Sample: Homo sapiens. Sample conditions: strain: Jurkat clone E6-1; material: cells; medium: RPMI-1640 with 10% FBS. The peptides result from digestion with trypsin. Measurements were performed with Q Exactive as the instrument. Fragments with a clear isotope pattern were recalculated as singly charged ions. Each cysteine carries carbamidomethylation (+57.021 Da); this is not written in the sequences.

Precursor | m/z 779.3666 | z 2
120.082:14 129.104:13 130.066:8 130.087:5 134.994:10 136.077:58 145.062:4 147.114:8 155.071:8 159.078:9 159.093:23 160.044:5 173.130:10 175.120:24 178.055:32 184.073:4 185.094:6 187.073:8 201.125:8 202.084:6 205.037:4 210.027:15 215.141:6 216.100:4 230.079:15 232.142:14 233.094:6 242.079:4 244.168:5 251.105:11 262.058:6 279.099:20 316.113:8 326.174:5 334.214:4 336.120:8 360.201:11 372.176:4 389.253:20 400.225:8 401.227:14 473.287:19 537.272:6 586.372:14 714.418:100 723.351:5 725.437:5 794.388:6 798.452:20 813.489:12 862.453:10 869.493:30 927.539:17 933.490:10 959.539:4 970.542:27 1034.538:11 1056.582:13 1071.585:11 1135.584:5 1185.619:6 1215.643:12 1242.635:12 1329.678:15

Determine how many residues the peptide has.
Residue count: 14.

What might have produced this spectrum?
YDGSTTAM[+15.9949]EILQGR, probability 99%

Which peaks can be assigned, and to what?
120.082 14 ?
129.104 13 ?
130.066 8 ?
130.087 5 ?
134.994 10 ?
136.077 58 Imm-Y
145.062 4 ?
147.114 8 ?
155.071 8 ?
159.078 9 ?
159.093 23 ?
160.044 5 ?
173.130 10 ?
175.120 24 y1+
178.055 32 ?
184.073 4 ?
185.094 6 ?
187.073 8 ?
201.125 8 ?
202.084 6 ?
205.037 4 ?
210.027 15 ?
215.141 6 ?
216.100 4 ?
230.079 15 ?
232.142 14 y2+
233.094 6 ?
242.079 4 ?
244.168 5 ?
251.105 11 a2+
262.058 6 ?
279.099 20 b2+
316.113 8 ?
326.174 5 ?
334.214 4 ?
336.120 8 b3+
360.201 11 y3+
372.176 4 ?
389.253 20 ?
400.225 8 ?
401.227 14 ?
473.287 19 y4+
537.272 6 ?
586.372 14 y5+
714.418 100 ?
723.351 5 ?
725.437 5 ?
794.388 6 ?
798.452 20 y7-CH4SO+
813.489 12 ?
862.453 10 y7+
869.493 30 y8-CH4SO+
927.539 17 ?
933.490 10 y8+
959.539 4 ?
970.542 27 y9-CH4SO+
1034.538 11 y9+
1056.582 13 ?
1071.585 11 y10-CH4SO+
1135.584 5 y10+
1185.619 6 ?
1215.643 12 y12-CH4SO+
1242.635 12 ?
1329.678 15 ?

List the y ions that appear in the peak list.
y1, y2, y3, y4, y5, y7, y8, y9 and y10.

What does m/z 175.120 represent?
It is y1+ at m/z 175.120: the last residue (R), charge 1+.

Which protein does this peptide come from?
WW domain-containing oxidoreductase (WWOX, Q9NZC7), residues 107 to 120.

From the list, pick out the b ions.
b2 and b3.